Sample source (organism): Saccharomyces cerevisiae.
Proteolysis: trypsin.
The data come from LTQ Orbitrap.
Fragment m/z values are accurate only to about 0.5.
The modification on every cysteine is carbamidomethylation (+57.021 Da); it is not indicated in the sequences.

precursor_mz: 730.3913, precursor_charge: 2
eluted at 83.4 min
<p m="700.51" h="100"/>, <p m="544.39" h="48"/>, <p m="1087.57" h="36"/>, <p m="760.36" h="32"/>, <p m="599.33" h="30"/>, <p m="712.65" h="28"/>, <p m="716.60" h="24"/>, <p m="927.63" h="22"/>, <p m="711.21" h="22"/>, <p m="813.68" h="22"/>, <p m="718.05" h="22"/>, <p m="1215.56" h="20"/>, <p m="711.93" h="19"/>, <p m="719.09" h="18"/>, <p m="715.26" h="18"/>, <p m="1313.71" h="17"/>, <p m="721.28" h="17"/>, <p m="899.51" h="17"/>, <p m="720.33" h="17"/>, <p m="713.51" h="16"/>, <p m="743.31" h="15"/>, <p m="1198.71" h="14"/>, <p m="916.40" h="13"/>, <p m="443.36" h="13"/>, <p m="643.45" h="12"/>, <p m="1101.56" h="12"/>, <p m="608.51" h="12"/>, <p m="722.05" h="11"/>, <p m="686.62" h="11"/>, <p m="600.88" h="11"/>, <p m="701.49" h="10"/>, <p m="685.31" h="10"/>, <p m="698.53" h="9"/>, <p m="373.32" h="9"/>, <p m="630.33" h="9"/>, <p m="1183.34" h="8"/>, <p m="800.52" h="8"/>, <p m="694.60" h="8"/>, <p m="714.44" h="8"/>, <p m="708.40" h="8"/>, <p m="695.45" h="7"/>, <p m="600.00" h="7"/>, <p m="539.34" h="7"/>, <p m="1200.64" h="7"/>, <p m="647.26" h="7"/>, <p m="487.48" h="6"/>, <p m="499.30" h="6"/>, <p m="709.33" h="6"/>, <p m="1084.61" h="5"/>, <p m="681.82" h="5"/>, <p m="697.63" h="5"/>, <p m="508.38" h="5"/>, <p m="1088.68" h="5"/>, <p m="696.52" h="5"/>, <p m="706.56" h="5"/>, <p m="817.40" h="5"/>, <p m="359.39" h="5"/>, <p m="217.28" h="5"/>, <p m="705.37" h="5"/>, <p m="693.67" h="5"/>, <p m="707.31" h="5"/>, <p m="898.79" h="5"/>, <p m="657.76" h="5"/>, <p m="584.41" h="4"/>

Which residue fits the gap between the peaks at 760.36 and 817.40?
Taking the difference yields 57.04, in agreement with glycine (G), residue mass 57.02.

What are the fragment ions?
mz,ion
217.28,a2
359.39,y3
373.32,b3
487.48,y4
544.39,y5
608.51,y11^2
630.33,b5-NH3
643.45,y6
647.26,b5
681.82,y12^2
700.51,y7
701.49,y7 iso1
721.28,parent-H2O^2
743.31,b6-NH3
760.36,b6
813.68,y8
817.40,b7
899.51,b8-NH3
916.40,b8
927.63,y9
1084.61,b10-NH3
1087.57,y10
1088.68,y10 iso1
1101.56,b10
1198.71,y11-NH3
1200.64,b11
1215.56,y11
1313.71,b12

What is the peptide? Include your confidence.
PFQCNIGVGQVIK
Confidence: confident
Lower-ranked matches: none close

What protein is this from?
FK506-binding protein 1 (FPR1, P20081), residues 52 to 64.

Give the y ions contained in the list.
y3, y4, y5, y6, y7, y8, y9, y10, y11 and y12.

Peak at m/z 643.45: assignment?
m/z 643.45 is labelled y6, which refers to the last 6 residues (VGQVIK), charge 1+.